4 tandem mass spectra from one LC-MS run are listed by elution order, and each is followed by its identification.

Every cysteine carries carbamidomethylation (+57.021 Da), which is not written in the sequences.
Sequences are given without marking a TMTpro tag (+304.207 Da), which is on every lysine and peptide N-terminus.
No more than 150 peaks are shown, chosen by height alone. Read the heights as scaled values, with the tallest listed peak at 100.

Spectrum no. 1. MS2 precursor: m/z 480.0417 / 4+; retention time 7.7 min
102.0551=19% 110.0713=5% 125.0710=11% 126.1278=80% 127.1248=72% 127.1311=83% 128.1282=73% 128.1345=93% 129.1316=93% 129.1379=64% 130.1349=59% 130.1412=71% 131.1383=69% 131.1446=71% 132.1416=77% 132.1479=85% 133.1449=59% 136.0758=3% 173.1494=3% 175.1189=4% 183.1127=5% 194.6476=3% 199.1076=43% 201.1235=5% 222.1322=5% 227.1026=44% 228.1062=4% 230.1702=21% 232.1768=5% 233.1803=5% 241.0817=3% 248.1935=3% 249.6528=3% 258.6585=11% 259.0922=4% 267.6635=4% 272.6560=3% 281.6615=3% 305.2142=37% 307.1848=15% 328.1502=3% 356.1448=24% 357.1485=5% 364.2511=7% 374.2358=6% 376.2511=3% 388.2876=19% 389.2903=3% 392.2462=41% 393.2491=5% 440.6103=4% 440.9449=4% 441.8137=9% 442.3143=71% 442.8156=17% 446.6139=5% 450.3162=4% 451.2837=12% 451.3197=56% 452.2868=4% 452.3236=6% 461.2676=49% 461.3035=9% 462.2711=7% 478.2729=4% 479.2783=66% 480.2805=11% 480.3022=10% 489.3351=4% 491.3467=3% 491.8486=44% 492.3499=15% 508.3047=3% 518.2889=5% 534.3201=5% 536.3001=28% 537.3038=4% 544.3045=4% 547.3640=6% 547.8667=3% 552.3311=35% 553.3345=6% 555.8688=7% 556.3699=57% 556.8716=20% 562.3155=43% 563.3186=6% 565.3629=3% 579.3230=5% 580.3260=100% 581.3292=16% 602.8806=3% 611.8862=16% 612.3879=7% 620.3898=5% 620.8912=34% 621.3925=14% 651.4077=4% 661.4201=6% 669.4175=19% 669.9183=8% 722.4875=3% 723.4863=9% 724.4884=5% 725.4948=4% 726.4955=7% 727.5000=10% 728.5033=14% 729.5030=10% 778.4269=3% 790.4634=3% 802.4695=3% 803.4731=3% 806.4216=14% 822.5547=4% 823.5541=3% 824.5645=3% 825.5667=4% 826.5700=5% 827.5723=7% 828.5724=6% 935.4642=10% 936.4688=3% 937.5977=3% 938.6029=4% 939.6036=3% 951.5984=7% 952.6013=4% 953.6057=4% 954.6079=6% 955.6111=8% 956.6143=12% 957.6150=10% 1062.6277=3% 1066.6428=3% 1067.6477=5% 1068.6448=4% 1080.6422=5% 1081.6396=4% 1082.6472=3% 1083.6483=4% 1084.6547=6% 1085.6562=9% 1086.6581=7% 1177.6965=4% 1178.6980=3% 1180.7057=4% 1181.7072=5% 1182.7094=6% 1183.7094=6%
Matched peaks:
451.32 → y1
442.31 → y2 2+
491.85 → y3 2+
556.37 → y4 2+
620.89 → y5 2+
669.42 → y6 2+
446.61 → y6 3+
392.25 → b1
580.33 → b3
806.42 → b5
935.46 → b6
547.36 → y4-H2O 2+
611.89 → y5-H2O 2+
461.27 → b2-H2O
562.32 → b3-H2O
364.25 → a1
451.28 → a2
552.33 → a3
778.43 → a5
199.11 → internal TP
227.10 → internal PE
241.08 → internal EE-H2O
259.09 → internal EE
328.15 → internal TPE
356.14 → internal PEE
661.42 → internal EVK
790.46 → internal EEVK
102.06 → imm(E)
305.21 → cleaved tag
126.13 → tag reporter
127.12 → tag reporter
127.13 → tag reporter
128.13 → tag reporter
128.13 → tag reporter
129.13 → tag reporter
129.14 → tag reporter
130.13 → tag reporter
130.14 → tag reporter
131.14 → tag reporter
131.14 → tag reporter
132.14 → tag reporter
132.15 → tag reporter
133.14 → tag reporter
228.11 → internal PE iso1
357.15 → internal PEE iso1
393.25 → b1 iso1
442.82 → y2 2+ iso1
452.29 → a2 iso1
452.32 → y1 iso1
462.27 → b2-H2O iso1
492.35 → y3 2+ iso1
547.87 → y4-H2O 2+ iso1
553.33 → a3 iso1
556.87 → y4 2+ iso1
563.32 → b3-H2O iso1
581.33 → b3 iso1
612.39 → y5-H2O 2+ iso1
621.39 → y5 2+ iso1
669.92 → y6 2+ iso1
936.47 → b6 iso1
Leading candidate: SSTPEEVKK
P(correct): 0.99
Molecular formula: C66[13C]21H148N14[15N]6O26; Matched intensity: 77%; Taxon: Mus musculus

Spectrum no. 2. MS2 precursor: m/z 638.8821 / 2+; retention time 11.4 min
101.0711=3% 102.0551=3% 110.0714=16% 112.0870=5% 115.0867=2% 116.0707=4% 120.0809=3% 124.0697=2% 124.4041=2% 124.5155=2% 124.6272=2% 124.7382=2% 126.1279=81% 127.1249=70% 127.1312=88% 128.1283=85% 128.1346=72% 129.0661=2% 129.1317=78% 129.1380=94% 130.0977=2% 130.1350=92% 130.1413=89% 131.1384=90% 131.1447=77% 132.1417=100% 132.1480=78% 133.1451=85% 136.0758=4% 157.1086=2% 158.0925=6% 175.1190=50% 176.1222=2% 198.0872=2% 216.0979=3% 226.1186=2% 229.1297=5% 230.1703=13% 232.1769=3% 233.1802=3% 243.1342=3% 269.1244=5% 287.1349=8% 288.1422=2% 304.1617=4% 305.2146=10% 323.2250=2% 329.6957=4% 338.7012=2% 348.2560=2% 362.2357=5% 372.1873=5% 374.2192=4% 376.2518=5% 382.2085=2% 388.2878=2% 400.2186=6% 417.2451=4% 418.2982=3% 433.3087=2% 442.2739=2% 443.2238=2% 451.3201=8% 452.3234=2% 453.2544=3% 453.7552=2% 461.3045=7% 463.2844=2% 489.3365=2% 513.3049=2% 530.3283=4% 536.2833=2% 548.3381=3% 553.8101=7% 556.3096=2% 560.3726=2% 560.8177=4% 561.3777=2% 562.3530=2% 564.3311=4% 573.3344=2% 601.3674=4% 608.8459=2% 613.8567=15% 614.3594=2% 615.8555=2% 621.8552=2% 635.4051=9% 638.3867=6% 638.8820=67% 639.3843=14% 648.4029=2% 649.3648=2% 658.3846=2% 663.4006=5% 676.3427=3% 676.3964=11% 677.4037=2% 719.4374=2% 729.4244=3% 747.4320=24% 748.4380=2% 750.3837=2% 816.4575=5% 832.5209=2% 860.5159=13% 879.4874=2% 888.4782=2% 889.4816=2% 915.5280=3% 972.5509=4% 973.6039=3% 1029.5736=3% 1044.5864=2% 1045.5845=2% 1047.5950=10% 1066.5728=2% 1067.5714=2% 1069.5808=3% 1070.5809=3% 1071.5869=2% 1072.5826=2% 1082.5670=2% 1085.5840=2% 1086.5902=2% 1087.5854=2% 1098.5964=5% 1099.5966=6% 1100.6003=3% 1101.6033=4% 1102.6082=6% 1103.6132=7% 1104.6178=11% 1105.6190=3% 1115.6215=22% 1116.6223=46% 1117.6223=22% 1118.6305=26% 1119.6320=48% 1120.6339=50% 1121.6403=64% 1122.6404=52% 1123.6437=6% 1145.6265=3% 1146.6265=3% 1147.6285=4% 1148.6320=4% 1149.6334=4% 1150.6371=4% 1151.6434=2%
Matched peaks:
175.12 → y1
304.16 → y2
417.25 → y3
530.33 → y4
601.37 → y5
729.42 → y6
816.46 → y7
915.53 → y8
362.24 → b1
461.30 → b2
548.34 → b3
676.40 → b4
747.43 → b5
860.52 → b6
973.60 → b7
157.11 → y1-H2O
158.09 → y1-NH3
287.13 → y2-NH3
400.22 → y3-NH3
513.30 → y4-NH3
658.38 → b4-H2O
433.31 → a2
648.40 → a4
719.44 → a5
832.52 → a6
638.88 → prec 2+
101.07 → imm(Q)
102.06 → imm(E)
112.09 → imm(R-NH3)
305.21 → cleaved tag
126.13 → tag reporter
127.12 → tag reporter
127.13 → tag reporter
128.13 → tag reporter
128.13 → tag reporter
129.13 → tag reporter
129.14 → tag reporter
130.14 → tag reporter
130.14 → tag reporter
131.14 → tag reporter
131.14 → tag reporter
132.14 → tag reporter
132.15 → tag reporter
133.15 → tag reporter
176.12 → y1 iso1
639.38 → prec 2+ iso1
677.40 → b4 iso1
748.44 → b5 iso1
Leading candidate: GVSQALLER
P(correct): 0.99
Molecular formula: C49[13C]7H98N14[15N]2O17; Matched intensity: 69%; Taxon: Mus musculus

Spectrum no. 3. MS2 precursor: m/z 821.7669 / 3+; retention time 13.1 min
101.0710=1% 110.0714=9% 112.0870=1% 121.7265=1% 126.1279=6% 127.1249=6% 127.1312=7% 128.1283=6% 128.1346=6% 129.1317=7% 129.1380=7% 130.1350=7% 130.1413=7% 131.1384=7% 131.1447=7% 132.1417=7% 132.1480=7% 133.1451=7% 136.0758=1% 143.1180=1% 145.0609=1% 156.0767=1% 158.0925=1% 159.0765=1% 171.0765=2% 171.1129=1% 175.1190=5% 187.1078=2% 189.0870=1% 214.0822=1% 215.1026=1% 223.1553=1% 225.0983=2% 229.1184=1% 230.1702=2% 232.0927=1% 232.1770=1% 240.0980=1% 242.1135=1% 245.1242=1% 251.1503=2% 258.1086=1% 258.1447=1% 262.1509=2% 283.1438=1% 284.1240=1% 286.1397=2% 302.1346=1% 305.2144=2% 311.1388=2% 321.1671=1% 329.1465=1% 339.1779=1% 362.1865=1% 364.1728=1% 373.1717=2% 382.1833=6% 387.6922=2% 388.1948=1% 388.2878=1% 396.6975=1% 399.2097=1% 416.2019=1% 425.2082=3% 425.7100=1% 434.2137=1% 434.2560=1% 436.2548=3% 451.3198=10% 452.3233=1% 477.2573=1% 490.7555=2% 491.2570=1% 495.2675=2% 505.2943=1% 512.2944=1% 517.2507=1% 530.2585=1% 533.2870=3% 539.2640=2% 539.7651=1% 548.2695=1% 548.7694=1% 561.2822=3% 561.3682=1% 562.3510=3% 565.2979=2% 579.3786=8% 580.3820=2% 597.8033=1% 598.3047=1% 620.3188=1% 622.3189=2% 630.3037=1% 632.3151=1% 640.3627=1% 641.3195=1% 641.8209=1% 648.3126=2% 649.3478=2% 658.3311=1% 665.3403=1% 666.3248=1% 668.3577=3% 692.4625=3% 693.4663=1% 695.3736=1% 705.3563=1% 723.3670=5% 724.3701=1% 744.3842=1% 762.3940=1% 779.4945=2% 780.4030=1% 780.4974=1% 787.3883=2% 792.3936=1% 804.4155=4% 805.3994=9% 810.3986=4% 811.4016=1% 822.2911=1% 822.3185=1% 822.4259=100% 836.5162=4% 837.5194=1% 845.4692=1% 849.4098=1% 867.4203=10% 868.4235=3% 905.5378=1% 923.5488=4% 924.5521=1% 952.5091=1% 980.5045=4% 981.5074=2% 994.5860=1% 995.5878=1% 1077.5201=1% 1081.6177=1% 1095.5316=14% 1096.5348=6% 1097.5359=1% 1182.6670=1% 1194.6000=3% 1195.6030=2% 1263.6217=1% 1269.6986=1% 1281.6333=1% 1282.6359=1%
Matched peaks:
451.32 → y1
579.38 → y2
692.46 → y3
779.49 → y4
836.52 → y5
923.55 → y6
994.59 → y7
1081.62 → y8
1182.67 → y9
1269.70 → y10
436.25 → b1
565.30 → b2
622.32 → b3
723.37 → b4
810.40 → b5
867.42 → b6
980.50 → b7
1095.53 → b8
1194.60 → b9
1281.63 → b10
561.37 → y2-H2O
562.35 → y2-NH3
905.54 → y6-H2O
705.36 → b4-H2O
792.39 → b5-H2O
849.41 → b6-H2O
1077.52 → b8-H2O
1263.62 → b10-H2O
695.37 → a4
952.51 → a7
143.12 → internal GL-CO
145.06 → internal SG
159.08 → internal GT
171.08 → internal TS-H2O
171.11 → internal GL
187.11 → internal VS
189.09 → internal TS
214.08 → internal SGS-H2O
215.10 → internal DV
229.12 → internal LD
232.09 → internal SGS
258.14 → internal SGL
284.12 → internal DVS-H2O
286.14 → internal GLD
302.13 → internal DVS
373.17 → internal SGLD
101.07 → imm(Q)
305.21 → cleaved tag
126.13 → tag reporter
127.12 → tag reporter
127.13 → tag reporter
128.13 → tag reporter
128.13 → tag reporter
129.13 → tag reporter
129.14 → tag reporter
130.14 → tag reporter
130.14 → tag reporter
131.14 → tag reporter
131.14 → tag reporter
132.14 → tag reporter
132.15 → tag reporter
133.15 → tag reporter
452.32 → y1 iso1
580.38 → y2 iso1
693.47 → y3 iso1
724.37 → b4 iso1
780.50 → y4 iso1
811.40 → b5 iso1
837.52 → y5 iso1
868.42 → b6 iso1
924.55 → y6 iso1
981.51 → b7 iso1
995.59 → y7 iso1
1096.53 → b8 iso1
1097.54 → b8 iso2
1195.60 → b9 iso1
1282.64 → b10 iso1
Leading candidate: MEGTSGLDVSTSASGSLQK
P(correct): 0.99
Molecular formula: C90[13C]14H177N23[15N]4O38S; Matched intensity: 52%; Taxon: Mus musculus

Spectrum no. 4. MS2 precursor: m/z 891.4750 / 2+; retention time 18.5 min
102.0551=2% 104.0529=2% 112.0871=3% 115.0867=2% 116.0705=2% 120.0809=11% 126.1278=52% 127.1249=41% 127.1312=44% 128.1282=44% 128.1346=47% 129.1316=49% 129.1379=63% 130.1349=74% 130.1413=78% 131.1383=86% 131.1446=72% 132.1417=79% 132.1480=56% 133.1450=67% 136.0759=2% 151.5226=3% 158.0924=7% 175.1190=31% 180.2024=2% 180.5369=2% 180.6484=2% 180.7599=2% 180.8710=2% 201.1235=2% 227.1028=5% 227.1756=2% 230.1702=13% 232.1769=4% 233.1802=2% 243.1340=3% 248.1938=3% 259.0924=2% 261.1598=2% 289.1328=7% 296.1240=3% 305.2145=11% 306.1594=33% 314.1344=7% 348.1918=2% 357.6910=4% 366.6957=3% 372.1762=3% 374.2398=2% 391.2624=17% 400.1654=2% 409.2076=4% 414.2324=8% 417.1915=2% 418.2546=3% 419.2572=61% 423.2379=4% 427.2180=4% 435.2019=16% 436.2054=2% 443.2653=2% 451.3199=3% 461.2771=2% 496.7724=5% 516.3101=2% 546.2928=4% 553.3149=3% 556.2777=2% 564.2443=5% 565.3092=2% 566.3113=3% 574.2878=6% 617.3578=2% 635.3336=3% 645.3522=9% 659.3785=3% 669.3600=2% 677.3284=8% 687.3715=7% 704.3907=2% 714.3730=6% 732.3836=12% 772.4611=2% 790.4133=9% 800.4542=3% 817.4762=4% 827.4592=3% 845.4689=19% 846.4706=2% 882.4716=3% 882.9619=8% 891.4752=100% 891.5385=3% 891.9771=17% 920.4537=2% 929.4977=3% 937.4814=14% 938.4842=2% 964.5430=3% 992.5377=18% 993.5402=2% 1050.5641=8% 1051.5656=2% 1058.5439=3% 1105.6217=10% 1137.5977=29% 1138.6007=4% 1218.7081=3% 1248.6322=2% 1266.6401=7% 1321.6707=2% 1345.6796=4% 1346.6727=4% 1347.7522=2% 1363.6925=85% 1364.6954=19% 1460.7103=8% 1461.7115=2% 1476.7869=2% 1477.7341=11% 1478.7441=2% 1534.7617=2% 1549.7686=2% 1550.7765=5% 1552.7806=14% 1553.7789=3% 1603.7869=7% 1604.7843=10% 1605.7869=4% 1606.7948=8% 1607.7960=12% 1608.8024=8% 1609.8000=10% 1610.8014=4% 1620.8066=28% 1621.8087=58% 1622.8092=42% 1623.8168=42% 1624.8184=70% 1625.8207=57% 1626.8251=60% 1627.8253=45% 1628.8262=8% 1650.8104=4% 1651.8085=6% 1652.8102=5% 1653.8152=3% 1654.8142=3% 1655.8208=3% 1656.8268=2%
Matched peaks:
175.12 → y1
306.16 → y2
435.20 → y3
564.24 → y4
677.33 → y5
790.41 → y6
937.48 → y7
1050.56 → y8
1137.60 → y9
1266.64 → y10
1363.69 → y11
419.26 → b1
516.31 → b2
645.35 → b3
732.38 → b4
845.47 → b5
992.54 → b6
1105.62 → b7
1218.71 → b8
1347.75 → b9
1476.79 → b10
158.09 → y1-NH3
289.13 → y2-NH3
417.19 → y3-H2O
920.45 → y7-NH3
1248.63 → y10-H2O
1345.68 → y11-H2O
714.37 → b4-H2O
827.46 → b5-H2O
391.26 → a1
617.36 → a3
704.39 → a4
817.48 → a5
964.54 → a6
882.47 → prec-H2O 2+
882.96 → prec-NH3 2+
891.48 → prec 2+
201.12 → internal SL
227.10 → internal PE
227.18 → internal LL
243.13 → internal LE
259.09 → internal EE
261.16 → internal LF
296.12 → internal PES-H2O
314.13 → internal PES
348.19 → internal SLF
372.18 → internal LEE
427.22 → internal PESL
461.28 → internal SLFL
574.29 → internal PESLF
687.37 → internal PESLFL
102.06 → imm(E)
104.05 → imm(M)
112.09 → imm(R-NH3)
120.08 → imm(F)
305.21 → cleaved tag
126.13 → tag reporter
127.12 → tag reporter
127.13 → tag reporter
128.13 → tag reporter
128.13 → tag reporter
129.13 → tag reporter
129.14 → tag reporter
130.13 → tag reporter
130.14 → tag reporter
131.14 → tag reporter
131.14 → tag reporter
132.14 → tag reporter
132.15 → tag reporter
133.15 → tag reporter
436.21 → y3 iso1
846.47 → b5 iso1
891.98 → prec 2+ iso1
938.48 → y7 iso1
993.54 → b6 iso1
1051.57 → y8 iso1
1138.60 → y9 iso1
1346.67 → y11-H2O iso1
1364.70 → y11 iso1
Leading candidate: NPESLFLLEEMR
P(correct): 0.99
Molecular formula: C73[13C]7H129N17[15N]2O24S; Matched intensity: 70%; Taxon: Mus musculus

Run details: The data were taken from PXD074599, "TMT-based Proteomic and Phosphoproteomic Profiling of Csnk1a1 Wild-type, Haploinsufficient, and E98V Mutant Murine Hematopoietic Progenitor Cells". The sample material stems from Mus musculus. The proteins were cleaved with trypsin. Tandem mass spectra were obtained on Orbitrap Exploris 480 by means of HCD fragmentation.